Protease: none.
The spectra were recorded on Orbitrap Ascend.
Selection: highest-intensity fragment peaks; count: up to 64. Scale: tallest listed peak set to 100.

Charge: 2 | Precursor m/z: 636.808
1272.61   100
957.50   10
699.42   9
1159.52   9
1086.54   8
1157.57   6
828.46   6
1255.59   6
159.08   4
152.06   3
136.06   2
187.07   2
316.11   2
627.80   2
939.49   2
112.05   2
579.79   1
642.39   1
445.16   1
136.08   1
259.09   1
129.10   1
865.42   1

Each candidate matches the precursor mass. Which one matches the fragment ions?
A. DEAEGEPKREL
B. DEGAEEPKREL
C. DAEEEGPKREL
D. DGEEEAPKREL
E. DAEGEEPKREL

The answer is C, DAEEEGPKREL. Matching b and y ions: 6 for A, 2 for B, 9 for C, 2 for D and 6 for E.

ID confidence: very high
Fragment annotation: 642.39 -> y5 | 699.42 -> y6 | 828.46 -> y7 | 957.50 -> y8 | 1086.54 -> y9 | 1157.57 -> y10 | 187.07 -> b2 | 316.11 -> b3 | 445.16 -> b4 | 939.49 -> y8-H2O | 159.08 -> a2 | 627.80 -> p-H2O^2 | 1272.61 -> p